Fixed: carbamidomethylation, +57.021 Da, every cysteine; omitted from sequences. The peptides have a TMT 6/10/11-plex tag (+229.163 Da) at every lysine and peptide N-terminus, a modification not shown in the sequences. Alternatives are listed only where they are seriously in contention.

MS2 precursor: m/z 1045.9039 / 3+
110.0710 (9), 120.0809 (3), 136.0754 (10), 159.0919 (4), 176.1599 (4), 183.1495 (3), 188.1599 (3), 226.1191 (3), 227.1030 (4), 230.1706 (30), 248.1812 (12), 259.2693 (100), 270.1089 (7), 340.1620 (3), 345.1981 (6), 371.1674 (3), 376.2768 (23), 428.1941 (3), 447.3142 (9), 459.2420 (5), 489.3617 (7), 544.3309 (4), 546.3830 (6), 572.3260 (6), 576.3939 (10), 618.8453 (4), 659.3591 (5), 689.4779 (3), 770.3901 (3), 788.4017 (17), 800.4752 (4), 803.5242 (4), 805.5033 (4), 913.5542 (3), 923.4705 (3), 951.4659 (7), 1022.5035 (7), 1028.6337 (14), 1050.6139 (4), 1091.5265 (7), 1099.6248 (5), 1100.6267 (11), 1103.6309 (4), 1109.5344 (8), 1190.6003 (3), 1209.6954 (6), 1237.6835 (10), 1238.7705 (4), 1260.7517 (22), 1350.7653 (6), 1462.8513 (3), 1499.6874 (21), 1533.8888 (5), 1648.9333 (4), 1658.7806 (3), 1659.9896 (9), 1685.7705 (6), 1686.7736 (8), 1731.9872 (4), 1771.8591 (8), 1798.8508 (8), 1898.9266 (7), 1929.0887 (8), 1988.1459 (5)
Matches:
#1 DGGLSEYASVPGDWLVPLPQNLSLK, carrying a sodium ion in place of a proton (+21.982 Da) at an undetermined site, probability 90%
Protein match: Putative quinone oxidoreductase YhfP (yhfP, O07615)
Residues: 99-123
Protein's organism: Bacillus subtilis
Neutral mass: 3134.690 Da
Ion assignments:
ion	m/z
whole tag	230.17
y1	376.28
b13	1499.69
b6	788.40
y7	1028.63
Imm-Y	136.08
y3	576.39
b15	1798.85
b14 13C	1686.77
b9	1109.53
b7	951.47
b9-H2O	1091.53
b8	1022.50
y2	489.36
b4	572.33
b14	1685.77
b1	345.20
b3	459.24
b5	659.36
Imm-W	159.09
y5	803.52
y9	1238.77
a4	544.33
b10-H2O	1190.60
int. PQN	340.16
y4	689.48
b6-H2O	770.39
a7	923.47

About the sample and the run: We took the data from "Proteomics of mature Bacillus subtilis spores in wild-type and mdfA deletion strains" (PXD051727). Sample species: Bacillus subtilis PY79. Experimental condition: strain: PY79; material: mature spores; extract: high pH reversed-phase peptide fraction; fraction: 6. Digest: trypsin. Spectra from Orbitrap Fusion.